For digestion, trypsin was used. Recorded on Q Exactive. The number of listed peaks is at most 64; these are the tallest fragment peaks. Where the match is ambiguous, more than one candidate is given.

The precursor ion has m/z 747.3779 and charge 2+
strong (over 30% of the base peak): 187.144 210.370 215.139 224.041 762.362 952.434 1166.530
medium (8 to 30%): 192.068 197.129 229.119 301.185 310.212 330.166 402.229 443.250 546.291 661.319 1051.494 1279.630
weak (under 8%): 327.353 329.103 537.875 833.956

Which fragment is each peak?
301.185 is y3, 402.229 is y4, 546.291 is y6, 661.319 is y7, 762.362 is y8, 952.434 is y9, 1051.494 is y10, 1166.530 is y11, 1279.630 is y12, 215.139 is b2, 443.250 is b4, 197.129 is b2-18, 310.212 is b3-18, 187.144 is a2, 229.119 is int(LD), 330.166 is int(TLD)

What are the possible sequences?
LTLDVW[+3.9949]TDGSTGPK
ID confidence: 90%
Also possible: -

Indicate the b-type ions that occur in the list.
b2 and b4.

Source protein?
DNA-directed RNA polymerase subunit alpha (rpoA, P20429), residues 194 to 207.